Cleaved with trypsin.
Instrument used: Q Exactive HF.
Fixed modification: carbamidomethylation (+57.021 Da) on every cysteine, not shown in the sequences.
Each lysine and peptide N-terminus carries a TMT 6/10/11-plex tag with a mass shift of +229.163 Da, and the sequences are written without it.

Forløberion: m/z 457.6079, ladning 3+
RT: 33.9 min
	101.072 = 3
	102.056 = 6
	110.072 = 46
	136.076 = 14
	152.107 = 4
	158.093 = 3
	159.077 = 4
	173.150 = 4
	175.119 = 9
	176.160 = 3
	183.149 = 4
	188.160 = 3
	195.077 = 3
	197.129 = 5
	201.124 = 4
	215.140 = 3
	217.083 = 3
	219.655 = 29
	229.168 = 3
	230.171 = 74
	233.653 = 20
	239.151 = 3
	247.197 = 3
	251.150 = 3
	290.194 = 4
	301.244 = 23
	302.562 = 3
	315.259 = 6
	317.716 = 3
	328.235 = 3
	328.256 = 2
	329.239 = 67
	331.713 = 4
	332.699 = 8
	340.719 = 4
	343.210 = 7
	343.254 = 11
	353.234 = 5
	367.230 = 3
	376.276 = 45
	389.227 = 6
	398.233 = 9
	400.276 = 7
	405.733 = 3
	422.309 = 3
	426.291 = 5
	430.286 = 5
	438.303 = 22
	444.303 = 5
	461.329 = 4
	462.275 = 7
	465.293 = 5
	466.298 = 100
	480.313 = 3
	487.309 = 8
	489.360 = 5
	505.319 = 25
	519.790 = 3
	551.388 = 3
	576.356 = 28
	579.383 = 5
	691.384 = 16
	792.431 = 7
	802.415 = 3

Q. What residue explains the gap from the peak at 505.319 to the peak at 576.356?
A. The observed gap, 71.037, agrees with the residue mass of alanine (A), 71.037.

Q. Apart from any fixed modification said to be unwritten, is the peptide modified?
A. The answer is no.

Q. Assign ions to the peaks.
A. 376.276 = y1 | 505.319 = y2 | 576.356 = y3 | 691.384 = y4 | 792.431 = y5 | 329.239 = b1 | 466.298 = b2 | 233.653 = b2^2 | 579.383 = b3 | 290.194 = b3^2 | 340.719 = b4^2 | 398.233 = b5^2 | 487.309 = y2-H2O | 331.713 = b4-H2O^2 | 389.227 = b5-H2O^2 | 301.244 = a1 | 438.303 = a2 | 551.388 = a3 | 197.129 = internal LT-H2O | 215.140 = internal LT | 217.083 = internal TD | 251.150 = internal HL | 102.056 = imm. E | 110.072 = imm. H | 230.171 = whole tag

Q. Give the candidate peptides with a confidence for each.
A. VHLTDAEK [99%]

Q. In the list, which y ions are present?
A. y1, y2, y3, y4 and y5.

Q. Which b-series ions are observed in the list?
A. b1, b2, b3, b4 and b5.